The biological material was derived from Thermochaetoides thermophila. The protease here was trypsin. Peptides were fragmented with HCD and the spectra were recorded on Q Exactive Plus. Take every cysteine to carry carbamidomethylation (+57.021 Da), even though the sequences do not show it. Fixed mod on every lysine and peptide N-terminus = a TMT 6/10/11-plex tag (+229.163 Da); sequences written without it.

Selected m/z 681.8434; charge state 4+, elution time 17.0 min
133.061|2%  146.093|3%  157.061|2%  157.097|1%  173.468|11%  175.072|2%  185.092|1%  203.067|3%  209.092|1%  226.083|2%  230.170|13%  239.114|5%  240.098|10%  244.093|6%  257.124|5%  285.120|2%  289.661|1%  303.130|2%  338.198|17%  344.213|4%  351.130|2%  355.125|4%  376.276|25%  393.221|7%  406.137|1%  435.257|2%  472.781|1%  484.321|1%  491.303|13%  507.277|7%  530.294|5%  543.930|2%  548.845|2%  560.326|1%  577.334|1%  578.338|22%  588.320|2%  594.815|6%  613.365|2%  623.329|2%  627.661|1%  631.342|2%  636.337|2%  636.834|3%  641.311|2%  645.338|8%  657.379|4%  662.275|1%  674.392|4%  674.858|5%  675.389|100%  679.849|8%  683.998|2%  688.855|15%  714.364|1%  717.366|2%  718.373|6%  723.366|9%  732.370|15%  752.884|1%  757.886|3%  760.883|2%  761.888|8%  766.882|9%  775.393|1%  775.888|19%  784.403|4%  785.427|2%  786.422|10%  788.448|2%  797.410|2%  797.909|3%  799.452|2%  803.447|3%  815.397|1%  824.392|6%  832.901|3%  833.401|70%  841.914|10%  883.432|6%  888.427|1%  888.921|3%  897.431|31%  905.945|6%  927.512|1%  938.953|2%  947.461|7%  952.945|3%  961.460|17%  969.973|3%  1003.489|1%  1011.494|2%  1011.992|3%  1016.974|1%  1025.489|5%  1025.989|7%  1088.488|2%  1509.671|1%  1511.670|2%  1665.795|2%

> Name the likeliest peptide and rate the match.
NYAPIRDETSSSDQQQPSDK
ID confidence: very strong

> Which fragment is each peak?
675.39  y(4)
833.40  b(13)^2
897.43  b(14)^2
376.28  y(1)
578.34  y(3)
775.89  b(12)^2
338.20  y(4)^2
961.46  b(15)^2
688.86  b(10)^2
732.37  b(11)^2
491.30  y(2)
230.17  whole tag
786.42  y(5)-NH3
766.88  b(12)-H2O^2
723.37  b(11)-H2O^2
645.34  b(9)^2
679.85  b(10)-H2O^2
1025.99  b(16)^2+i
393.22  y(5)-H2O^2
507.28  b(2)
824.39  b(13)-H2O^2
594.82  b(8)^2
244.09  internal-DQ
257.12  internal-QQ
1025.49  b(16)^2
530.29  b(7)^2
344.21  b(1)
657.38  y(4)-H2O
803.45  y(5)
203.07  internal-SD
888.92  b(14)-NH3^2
952.95  b(15)-NH3^2
636.83  b(9)-H2O^2+i
636.34  b(9)-H2O^2
788.45  b(5)
684.00  y(16)^3
175.07  internal-SS
1665.80  b(13)
157.06  internal-SS-H2O
560.33  y(3)-H2O
472.78  b(6)^2
157.10  internal-PS-CO
185.09  internal-PS
888.43  b(14)-H2O^2
1016.97  b(16)-NH3^2